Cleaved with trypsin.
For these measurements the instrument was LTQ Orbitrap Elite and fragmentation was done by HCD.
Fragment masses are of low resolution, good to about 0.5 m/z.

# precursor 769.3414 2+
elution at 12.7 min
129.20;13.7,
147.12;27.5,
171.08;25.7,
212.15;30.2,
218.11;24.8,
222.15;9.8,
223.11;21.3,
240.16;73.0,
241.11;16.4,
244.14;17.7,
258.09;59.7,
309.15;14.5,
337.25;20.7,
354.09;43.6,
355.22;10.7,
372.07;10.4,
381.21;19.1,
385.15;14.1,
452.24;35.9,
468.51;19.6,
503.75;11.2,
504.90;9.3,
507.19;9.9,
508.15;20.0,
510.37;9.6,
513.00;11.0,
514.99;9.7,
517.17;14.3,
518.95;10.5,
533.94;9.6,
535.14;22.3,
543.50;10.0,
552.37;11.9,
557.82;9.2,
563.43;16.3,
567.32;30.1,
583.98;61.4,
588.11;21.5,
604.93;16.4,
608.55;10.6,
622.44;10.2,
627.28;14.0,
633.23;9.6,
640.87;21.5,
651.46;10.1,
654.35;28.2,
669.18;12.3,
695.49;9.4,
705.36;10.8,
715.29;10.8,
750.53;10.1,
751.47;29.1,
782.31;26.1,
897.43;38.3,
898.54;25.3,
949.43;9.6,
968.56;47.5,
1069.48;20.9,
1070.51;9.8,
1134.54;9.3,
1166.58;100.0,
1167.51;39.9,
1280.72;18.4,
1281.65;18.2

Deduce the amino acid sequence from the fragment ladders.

At charge 2+, a precursor m/z of 769.3414 gives a neutral mass of 1536.668 Da.

y series, read from the C-terminus, beginning at water plus a proton (19.018):
y1 147.12: +128.10 = K/Q
y2 218.11: +70.99 = A
y3 381.21: +163.10 = Y
y4 452.24: +71.03 = A
y5 567.32: +115.08 = D
y6 654.35: +87.03 = S
y7 782.31: +127.96 = K/Q
y8 897.43: +115.12 = D
y9 968.56: +71.13 = A
y10 1069.48: +100.92 = T
y11 1166.58: +97.10 = P
y12 1280.72: +114.14 = N
Remaining mass between the last y ion and MH+: 256.96 = maybe A + W, or E + K/Q, or R + T; order not shown

For the b series, read from the N-terminus and start from a proton (1.007):
b2 258.09: +257.08 = maybe A + W, or E + K/Q, or R + T; order not shown
b3 372.07: +113.98 = N

Putting the steps together: (257.08 Da)NPTAD(K/Q)SDAYA(K/Q). This is not a full sequence.

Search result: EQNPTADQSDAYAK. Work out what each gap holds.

257.08: EQ, 257.101 by calculation
The whole peptide comes to 1536.669 Da, against 1536.668 measured.

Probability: 0.99
Fragment matches: y1 = 147.12 | y2 = 218.11 | y3 = 381.21 | y4 = 452.24 | y5 = 567.32 | y6 = 654.35 | y7 = 782.31 | y8 = 897.43 | y9 = 968.56 | y10 = 1069.48 | y11 = 1166.58 | y11++ = 583.98 | y12 = 1280.72 | y12++ = 640.87 | b2 = 258.09 | b3 = 372.07 | y1-H2O = 129.20 | b2-H2O = 240.16 | b3-H2O = 354.09 | y8 isotope = 898.54 | y10 isotope = 1070.51 | y11 isotope = 1167.51 | y12 isotope = 1281.65